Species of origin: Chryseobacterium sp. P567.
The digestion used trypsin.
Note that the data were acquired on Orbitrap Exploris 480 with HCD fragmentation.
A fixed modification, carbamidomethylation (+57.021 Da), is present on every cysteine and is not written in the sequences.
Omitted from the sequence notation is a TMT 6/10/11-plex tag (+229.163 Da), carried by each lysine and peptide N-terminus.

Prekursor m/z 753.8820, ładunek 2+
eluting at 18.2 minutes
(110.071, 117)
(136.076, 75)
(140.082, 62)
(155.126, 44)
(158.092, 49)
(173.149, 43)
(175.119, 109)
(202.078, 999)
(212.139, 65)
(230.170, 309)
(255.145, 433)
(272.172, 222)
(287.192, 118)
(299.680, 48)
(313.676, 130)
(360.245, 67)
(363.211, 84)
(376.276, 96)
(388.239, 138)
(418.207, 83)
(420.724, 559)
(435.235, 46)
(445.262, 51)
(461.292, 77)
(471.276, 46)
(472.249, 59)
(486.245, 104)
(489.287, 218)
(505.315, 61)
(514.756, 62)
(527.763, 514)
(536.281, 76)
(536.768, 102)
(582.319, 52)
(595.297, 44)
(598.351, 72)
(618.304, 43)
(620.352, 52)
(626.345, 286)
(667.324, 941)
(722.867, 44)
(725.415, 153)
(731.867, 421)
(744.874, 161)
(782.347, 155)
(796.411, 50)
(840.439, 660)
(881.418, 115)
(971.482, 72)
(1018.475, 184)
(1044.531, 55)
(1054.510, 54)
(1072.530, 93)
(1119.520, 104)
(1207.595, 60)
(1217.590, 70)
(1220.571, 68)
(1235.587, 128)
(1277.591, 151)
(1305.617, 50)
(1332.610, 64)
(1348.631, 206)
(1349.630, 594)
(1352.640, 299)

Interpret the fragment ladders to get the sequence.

The 2+ precursor at m/z 753.8820 corresponds to a neutral mass of 1505.749 Da.

The y series is read from the C-terminus and starts from water plus a proton (19.018):
y1 175.119: +156.101 = R
y2 272.172: +97.053 = P
y3 435.235: +163.063 = Y
y4 536.281: +101.046 = T
y5 667.324: +131.043 = M
y6 782.347: +115.023 = D
y7 881.418: +99.071 = V
y8 1018.475: +137.057 = H
y9 1119.520: +101.045 = T
y10 1220.571: +101.051 = T
From the last y ion to the intact peptide (MH+): 286.19 = G with the terminal +229.16

The b series goes from the N-terminus, and its starting value is a proton (1.007):
b1 287.192: +286.185 = G with the terminal +229.16
b2 388.239: +101.047 = T
b3 489.287: +101.048 = T
b4 626.345: +137.058 = H
b5 725.415: +99.070 = V
b6 840.439: +115.024 = D
b7 971.482: +131.043 = M
b8 1072.530: +101.048 = T
b9 1235.587: +163.057 = Y
What is left from the last b ion to MH+ less water: 253.16 = a gap that could be P + R

GTTHVDMTYPR is the matched peptide, and its calculated mass is 1505.750 Da.

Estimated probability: 99%
Fragment annotation: 110.071 is immonium H; 136.076 is immonium Y; 158.092 is y1-NH3; 175.119 is y1; 230.170 is intact tag; 255.145 is y2-NH3; 272.172 is y2; 287.192 is b1; 360.245 is a2; 363.211 is b5++; 388.239 is b2; 418.207 is y3-NH3; 420.724 is b6++; 435.235 is y3; 461.292 is a3; 471.276 is b3-H2O; 486.245 is b7++; 489.287 is b3; 527.763 is b8-H2O++; 536.281 is y4; 536.768 is b8++; 598.351 is a4; 618.304 is b9++; 626.345 is b4; 667.324 is y5; 725.415 is b5; 744.874 is prec-H2O++; 782.347 is y6; 840.439 is b6; 881.418 is y7; 971.482 is b7; 1018.475 is y8; 1044.531 is a8; 1054.510 is b8-H2O; 1072.530 is b8; 1119.520 is y9; 1207.595 is a9; 1217.590 is b9-H2O; 1220.571 is y10; 1235.587 is b9